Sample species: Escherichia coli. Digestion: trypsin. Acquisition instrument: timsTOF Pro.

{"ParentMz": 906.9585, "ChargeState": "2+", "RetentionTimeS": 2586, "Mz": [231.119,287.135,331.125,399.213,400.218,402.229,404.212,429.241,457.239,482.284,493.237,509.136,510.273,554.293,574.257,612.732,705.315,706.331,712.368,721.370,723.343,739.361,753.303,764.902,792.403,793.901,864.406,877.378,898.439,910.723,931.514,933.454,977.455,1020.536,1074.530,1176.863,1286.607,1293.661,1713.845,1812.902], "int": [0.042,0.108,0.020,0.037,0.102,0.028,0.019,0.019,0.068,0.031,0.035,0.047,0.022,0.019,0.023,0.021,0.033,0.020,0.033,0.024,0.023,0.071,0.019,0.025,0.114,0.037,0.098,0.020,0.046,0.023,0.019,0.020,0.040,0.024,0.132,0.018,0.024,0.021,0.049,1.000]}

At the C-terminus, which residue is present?
K = lysine.

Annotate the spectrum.
y4 404.212
y7 706.331
y9 864.406
y11 1074.530
y17++ 792.403
b3 287.135
b4 400.218
b5 457.239
b6 554.293
b8 739.361
b11 1020.536
b8-H2O 721.370
b10-H2O 931.514
a5 429.241
precursor-NH3++ 898.439
precursor 1812.902

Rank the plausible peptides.
TQGLGPANPIASNSTAEGK
Est. probability: 0.99

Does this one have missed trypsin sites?
The peptide contains none.